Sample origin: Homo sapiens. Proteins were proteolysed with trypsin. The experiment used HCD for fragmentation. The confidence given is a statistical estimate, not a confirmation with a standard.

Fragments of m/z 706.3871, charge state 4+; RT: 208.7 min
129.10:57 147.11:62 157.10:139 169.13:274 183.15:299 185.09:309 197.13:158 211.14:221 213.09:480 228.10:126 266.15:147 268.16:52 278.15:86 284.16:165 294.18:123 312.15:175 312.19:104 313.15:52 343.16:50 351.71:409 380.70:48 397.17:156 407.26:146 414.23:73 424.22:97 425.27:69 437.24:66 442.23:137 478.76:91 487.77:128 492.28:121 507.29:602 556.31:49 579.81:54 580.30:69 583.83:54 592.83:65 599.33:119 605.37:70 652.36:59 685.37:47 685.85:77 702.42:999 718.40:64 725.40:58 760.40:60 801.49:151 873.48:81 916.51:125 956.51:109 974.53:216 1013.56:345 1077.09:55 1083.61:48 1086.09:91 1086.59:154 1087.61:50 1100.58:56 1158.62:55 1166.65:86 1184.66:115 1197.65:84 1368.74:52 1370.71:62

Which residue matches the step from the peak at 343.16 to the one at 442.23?
The interval measures 99.07 and matches valine (V), residue mass 99.07.

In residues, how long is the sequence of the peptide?
A total of 27 residues.

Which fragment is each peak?
147.11 = y1 +K, 278.15 = y2 +M, 492.28 = y4 +TI, 605.37 = y5 +L, 702.42 = y6 +P, 351.71 = y6(2+), 801.49 = y7 +V, 916.51 = y8 +D, 1013.56 = y9 +P, 507.29 = y9(2+), 1197.65 = y11 +PS, 599.33 = y11(2+), 1086.09 = y20(2+), 343.16 = b4, 442.23 = b5 +V, 652.36 = b7 +PL, 129.10 = y1-18, 294.18 = y5-18(2+), 1077.09 = y20-18(2+), 228.10 = b3-18, 424.22 = b5-18, 414.23 = a5, 157.10 = internal SP-28, 169.13 = internal PV-28, 183.15 = internal PL-28, 185.09 = internal SP, 197.13 = internal PV, 211.14 = internal PL, 213.09 = internal PD, 266.15 = internal SPV-18, 284.16 = internal SPV, 312.15 = internal PDV, 312.19 = internal LTP, 397.17 = internal PSPD, 407.26 = internal PVPL, 425.27 = internal PLTI, 556.31 = internal PLTIM, 1086.59 = y20(2+) 13C

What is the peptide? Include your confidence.
ASSPVPLPPVTHLDLTPSPDVPLTIMK
ID confidence: 0.99

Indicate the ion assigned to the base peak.
m/z 702.42 = y6; the last 6 residues (PLTIMK), charge 1+.